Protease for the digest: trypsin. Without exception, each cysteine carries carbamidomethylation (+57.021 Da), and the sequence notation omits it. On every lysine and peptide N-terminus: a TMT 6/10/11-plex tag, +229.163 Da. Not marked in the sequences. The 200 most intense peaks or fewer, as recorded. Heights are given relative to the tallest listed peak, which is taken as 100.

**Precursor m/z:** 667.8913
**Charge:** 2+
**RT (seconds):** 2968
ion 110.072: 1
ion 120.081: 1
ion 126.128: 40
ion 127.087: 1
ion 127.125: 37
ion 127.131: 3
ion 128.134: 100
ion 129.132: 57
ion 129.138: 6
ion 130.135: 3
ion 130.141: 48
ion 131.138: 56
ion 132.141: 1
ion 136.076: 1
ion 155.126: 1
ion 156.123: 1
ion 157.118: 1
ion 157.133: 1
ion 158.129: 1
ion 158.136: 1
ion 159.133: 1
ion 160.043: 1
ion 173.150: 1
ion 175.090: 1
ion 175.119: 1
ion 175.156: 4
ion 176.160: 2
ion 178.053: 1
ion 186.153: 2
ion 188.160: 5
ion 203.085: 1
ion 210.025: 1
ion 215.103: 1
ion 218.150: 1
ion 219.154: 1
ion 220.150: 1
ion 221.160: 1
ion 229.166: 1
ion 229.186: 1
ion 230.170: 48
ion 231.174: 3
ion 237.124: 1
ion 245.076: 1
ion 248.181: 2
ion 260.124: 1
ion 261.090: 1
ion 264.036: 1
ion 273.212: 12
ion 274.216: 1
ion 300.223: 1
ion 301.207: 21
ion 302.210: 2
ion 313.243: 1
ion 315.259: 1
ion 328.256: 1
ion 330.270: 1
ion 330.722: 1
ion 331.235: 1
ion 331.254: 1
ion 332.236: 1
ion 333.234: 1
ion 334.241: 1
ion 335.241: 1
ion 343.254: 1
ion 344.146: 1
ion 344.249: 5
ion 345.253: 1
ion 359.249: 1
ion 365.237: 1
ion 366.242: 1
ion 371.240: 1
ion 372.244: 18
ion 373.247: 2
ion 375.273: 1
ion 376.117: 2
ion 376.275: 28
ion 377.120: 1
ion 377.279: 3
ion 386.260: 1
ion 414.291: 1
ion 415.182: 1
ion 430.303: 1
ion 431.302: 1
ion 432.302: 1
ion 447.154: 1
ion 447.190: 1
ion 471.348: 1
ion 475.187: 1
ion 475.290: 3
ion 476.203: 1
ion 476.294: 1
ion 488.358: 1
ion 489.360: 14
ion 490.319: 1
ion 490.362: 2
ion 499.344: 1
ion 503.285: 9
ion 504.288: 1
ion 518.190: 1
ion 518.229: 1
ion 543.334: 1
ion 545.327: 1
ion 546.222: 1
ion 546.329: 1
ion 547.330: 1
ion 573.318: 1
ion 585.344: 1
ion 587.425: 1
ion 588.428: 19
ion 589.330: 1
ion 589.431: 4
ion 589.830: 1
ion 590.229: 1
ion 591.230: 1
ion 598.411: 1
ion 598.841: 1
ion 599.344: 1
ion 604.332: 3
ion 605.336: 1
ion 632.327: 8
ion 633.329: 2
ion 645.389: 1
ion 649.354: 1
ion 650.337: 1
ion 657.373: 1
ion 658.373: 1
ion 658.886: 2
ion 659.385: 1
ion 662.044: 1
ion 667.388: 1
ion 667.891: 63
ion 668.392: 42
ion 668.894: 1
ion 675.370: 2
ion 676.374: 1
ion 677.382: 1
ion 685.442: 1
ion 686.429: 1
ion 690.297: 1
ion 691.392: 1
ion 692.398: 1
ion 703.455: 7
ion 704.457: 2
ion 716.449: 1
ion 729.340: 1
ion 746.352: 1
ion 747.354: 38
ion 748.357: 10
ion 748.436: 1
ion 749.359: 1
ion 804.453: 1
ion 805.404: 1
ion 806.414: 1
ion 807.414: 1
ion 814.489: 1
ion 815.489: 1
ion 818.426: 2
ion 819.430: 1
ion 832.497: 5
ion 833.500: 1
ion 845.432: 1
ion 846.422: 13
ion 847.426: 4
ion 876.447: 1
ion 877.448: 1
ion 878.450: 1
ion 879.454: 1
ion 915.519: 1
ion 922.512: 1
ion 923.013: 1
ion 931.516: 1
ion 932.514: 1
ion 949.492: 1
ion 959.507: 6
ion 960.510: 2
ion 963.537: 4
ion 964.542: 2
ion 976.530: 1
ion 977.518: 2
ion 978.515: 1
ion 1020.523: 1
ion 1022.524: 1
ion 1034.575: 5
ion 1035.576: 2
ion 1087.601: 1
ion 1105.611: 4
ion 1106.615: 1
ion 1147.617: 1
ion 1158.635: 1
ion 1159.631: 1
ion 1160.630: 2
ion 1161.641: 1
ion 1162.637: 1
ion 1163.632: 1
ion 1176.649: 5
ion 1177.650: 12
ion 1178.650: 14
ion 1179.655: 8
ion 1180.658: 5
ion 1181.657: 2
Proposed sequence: AAMEDVLK
Assignment confidence: secure
Other contenders: -
Modified residues: only the fixed ones | Molecular formula: C53[13C]8H105N11[15N]2O17S | Monoisotopic mass: 1333.7681 Da | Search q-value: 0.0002 | Neutral mass: 1333.768 Da | Stretches of unproven order: none
Assigned peaks:
126.128  tag reporter
127.125  tag reporter
127.131  tag reporter
128.134  tag reporter
129.132  tag reporter
129.138  tag reporter
130.135  tag reporter
130.141  tag reporter
131.138  tag reporter
132.141  tag reporter 13C
175.090  internal AM-CO
203.085  internal AM
215.103  internal DV
230.170  intact tag
231.174  intact tag 13C
245.076  internal ED
261.090  internal ME
273.212  a1
274.216  a1 13C
301.207  b1
302.210  b1 13C
344.146  internal EDV
344.249  a2
345.253  a2 13C
359.249  y1-NH3
372.244  b2
373.247  b2 13C
376.117  internal MED
376.275  y1
377.120  internal MED 13C
377.279  y1 13C
447.154  internal AMED
471.348  y2-H2O
475.187  internal MEDV
475.290  a3
476.294  a3 13C
489.360  y2
490.362  y2 13C
503.285  b3
504.288  b3 13C
588.428  y3
589.431  y3 13C
604.332  a4
605.336  a4 13C
632.327  b4
633.329  b4 13C
658.886  parent-H2O++
659.385  parent-H2O++ 13C
667.891  parent++
668.392  parent++ 13C
668.894  parent++ 13C2
685.442  y4-H2O
686.429  y4-NH3
703.455  y4
704.457  y4 13C
729.340  b5-H2O
747.354  b5
748.357  b5 13C
749.359  b5 13C2
814.489  y5-H2O
815.489  y5-H2O 13C
818.426  a6
819.430  a6 13C
832.497  y5
833.500  y5 13C
846.422  b6
847.426  b6 13C
931.516  a7
932.514  a7 13C
959.507  b7
960.510  b7 13C
963.537  y6
964.542  y6 13C
1034.575  y7
1035.576  y7 13C